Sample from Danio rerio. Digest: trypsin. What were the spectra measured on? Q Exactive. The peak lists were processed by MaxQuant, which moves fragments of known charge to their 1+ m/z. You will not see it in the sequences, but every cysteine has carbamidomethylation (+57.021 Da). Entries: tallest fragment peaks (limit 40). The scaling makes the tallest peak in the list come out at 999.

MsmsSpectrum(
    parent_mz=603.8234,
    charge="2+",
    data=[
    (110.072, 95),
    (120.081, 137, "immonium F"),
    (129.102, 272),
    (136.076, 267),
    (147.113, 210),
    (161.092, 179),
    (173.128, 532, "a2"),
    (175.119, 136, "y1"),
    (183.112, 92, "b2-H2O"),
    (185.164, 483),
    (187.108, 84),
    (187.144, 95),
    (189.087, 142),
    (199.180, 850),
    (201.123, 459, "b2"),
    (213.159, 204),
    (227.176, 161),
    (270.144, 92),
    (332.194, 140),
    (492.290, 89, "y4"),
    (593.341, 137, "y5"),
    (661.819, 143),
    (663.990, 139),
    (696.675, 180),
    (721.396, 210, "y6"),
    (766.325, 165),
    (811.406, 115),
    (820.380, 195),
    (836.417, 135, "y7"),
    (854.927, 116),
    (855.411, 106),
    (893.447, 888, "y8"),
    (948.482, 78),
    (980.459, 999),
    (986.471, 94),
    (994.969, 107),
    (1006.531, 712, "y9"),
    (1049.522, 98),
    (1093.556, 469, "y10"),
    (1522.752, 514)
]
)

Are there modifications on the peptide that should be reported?
No.

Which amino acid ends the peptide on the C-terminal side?
It is arginine (R).

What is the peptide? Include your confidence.
1. ISLGDQTAVFR: 0.90

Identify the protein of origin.
Collagen alpha-2(VI) chain (col6a2, A0A8M9PVL2), residues 1059 to 1069.

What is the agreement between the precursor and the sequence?
Calc. m/z 603.8275, error -6.8 ppm.

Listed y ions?
y1, y4, y5, y6, y7, y8, y9 and y10.